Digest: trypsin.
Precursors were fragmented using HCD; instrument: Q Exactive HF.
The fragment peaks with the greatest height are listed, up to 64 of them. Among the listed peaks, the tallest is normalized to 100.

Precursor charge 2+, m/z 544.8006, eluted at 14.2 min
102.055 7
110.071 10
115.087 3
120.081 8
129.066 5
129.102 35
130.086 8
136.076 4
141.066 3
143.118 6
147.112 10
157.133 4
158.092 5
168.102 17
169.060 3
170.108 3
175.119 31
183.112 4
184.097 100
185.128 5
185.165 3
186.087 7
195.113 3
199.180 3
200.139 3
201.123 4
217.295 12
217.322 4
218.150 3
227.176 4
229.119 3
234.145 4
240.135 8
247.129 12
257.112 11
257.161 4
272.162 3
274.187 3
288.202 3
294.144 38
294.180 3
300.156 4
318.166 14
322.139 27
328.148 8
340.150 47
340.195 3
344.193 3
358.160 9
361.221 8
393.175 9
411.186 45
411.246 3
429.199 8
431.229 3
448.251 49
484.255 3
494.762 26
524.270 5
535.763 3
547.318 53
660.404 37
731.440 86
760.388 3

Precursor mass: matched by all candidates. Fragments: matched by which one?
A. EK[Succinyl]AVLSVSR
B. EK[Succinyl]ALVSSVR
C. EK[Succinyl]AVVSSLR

B fits best. Matched fragment ions of the b and y series: 7 for A, 9 for B and 6 for C.

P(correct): 99%
Fragment assignments:
mz,ion
175.119,y1
274.187,y2
361.221,y3
448.251,y4
547.318,y5
660.404,y6
731.440,y7
358.160,b2
429.199,b3
158.092,y1-NH3
257.161,y2-NH3
344.193,y3-NH3
431.229,y4-NH3
340.150,b2-H2O
411.186,b3-H2O
524.270,b4-H2O
102.055,a1
157.133,internal AL-CO
185.128,internal AL
272.162,internal K[Succinyl]A-CO
300.156,internal K[Succinyl]A